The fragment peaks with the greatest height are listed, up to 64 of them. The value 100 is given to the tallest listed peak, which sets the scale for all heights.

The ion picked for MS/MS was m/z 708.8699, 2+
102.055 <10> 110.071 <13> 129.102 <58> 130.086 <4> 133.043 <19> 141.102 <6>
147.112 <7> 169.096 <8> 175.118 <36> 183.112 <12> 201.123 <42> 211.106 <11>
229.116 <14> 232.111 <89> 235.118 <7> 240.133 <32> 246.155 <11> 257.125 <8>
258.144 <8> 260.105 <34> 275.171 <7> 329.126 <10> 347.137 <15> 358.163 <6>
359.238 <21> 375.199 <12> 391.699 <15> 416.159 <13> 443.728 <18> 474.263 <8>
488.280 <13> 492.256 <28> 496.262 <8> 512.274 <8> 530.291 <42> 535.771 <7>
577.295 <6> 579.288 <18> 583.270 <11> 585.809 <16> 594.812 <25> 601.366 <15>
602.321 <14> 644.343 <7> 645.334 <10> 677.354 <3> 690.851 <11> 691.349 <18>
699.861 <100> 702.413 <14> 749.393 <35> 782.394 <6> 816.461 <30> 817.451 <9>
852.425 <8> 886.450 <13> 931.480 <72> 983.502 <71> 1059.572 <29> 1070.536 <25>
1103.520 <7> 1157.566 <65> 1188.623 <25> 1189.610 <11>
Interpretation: EVEKDNTLELAR
Est. probability: 0.99
Mods: none | Monoisotopic mass: 1415.7256 Da | Explained intensity: 45% | Source protein: Microtubule-actin cross-linking factor 1 (A0A7M7Q4I4) | Residues: 7489-7500 | Protein's organism: Nasonia vitripennis | Measured neutral mass: 1415.725 Da | Order taken from the database: none
Peak labels:
102.055 <10>[a1] 110.071 <13>[?] 129.102 <58>[?] 130.086 <4>[?] 133.043 <19>[?] 141.102 <6>[?]
147.112 <7>[?] 169.096 <8>[?] 175.118 <36>[y1] 183.112 <12>[?] 201.123 <42>[a2] 211.106 <11>[b2-H2O]
229.116 <14>[b2] 232.111 <89>[?] 235.118 <7>[?] 240.133 <32>[int(EK-H2O)] 246.155 <11>[y2] 257.125 <8>[?]
258.144 <8>[int(EK)] 260.105 <34>[?] 275.171 <7>[?] 329.126 <10>[?] 347.137 <15>[?] 358.163 <6>[b3]
359.238 <21>[y3] 375.199 <12>[?] 391.699 <15>[?] 416.159 <13>[?] 443.728 <18>[?] 474.263 <8>[?]
488.280 <13>[y4] 492.256 <28>[?] 496.262 <8>[?] 512.274 <8>[?] 530.291 <42>[y9++] 535.771 <7>[?]
577.295 <6>[b10-H2O++] 579.288 <18>[?] 583.270 <11>[b5-H2O] 585.809 <16>[y10-H2O++] 594.812 <25>[y10++] 601.366 <15>[y5]
602.321 <14>[?] 644.343 <7>[y11++] 645.334 <10>[?] 677.354 <3>[?] 690.851 <11>[?] 691.349 <18>[?]
699.861 <100>[precursor-H2O++] 702.413 <14>[y6] 749.393 <35>[?] 782.394 <6>[?] 816.461 <30>[y7] 817.451 <9>[?]
852.425 <8>[?] 886.450 <13>[?] 931.480 <72>[y8] 983.502 <71>[?] 1059.572 <29>[y9] 1070.536 <25>[?]
1103.520 <7>[?] 1157.566 <65>[?] 1188.623 <25>[y10] 1189.610 <11>[?]
Likely co-fragmented peptide: C[Carbamidomethyl]VSSPHFQVAER [z=2] - b2 260.105, b3 347.137, y3 375.199, y4 474.263, y5 602.321, y6 749.393, y7 886.450, y8 983.502, y9 1070.536, y10 1157.566

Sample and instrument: The sample derives from Nasonia vitripennis. Proteolytic enzyme: trypsin. The mass spectrometer was Q Exactive HF.